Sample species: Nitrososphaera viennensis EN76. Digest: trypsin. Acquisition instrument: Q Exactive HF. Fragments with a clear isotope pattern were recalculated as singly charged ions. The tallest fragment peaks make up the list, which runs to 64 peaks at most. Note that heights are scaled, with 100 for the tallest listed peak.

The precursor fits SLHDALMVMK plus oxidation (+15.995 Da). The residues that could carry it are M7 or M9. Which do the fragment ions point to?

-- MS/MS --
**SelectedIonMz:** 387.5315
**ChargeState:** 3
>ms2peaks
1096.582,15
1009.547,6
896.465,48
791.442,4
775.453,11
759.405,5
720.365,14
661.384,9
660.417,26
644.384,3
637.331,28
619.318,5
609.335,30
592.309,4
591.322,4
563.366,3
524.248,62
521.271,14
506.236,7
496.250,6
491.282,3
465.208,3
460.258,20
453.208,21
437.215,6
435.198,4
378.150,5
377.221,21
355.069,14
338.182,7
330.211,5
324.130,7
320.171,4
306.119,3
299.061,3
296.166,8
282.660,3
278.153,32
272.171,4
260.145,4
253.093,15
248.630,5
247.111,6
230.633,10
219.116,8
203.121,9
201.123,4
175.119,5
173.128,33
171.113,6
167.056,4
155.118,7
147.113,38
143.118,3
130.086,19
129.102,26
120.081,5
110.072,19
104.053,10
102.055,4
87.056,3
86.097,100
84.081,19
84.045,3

Placement on M7 fits y2 at 278.153 and y3 at 377.221; placement on M9 does not. site: M7 | peptide: SLHDALM[Oxidation]VMK.

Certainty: 0.99
Peak identities: 86.097: imm(L/I), 524.248: b5, 896.465: y8-CH4SO, 147.113: y1, 173.128: a2, 278.153: y2, 609.335: a6, 637.331: b6, 129.102: y1-H2O, 453.208: b4, 377.221: y3, 460.258: y4-CH4SO, 84.081: imm(K-NH3), 130.086: y1-NH3, 110.072: imm(H), 253.093: int(HD), 720.365: b7-CH4SO, 104.053: imm(M), 219.116: int(M[Oxidation]V-CO), 506.236: b5-H2O, 324.130: int(HDA), 338.182: b3, 496.250: a5, 247.111: int(M[Oxidation]V), 1009.547: y9-CH4SO, 437.215: int(LHDA), 619.318: b6-H2O, 759.405: y7-CH4SO, 378.150: int(M[Oxidation]VM), 260.145: y2-H2O, 320.171: b3-H2O, 201.123: b2, 435.198: b4-H2O, 644.384: y6-CH4SO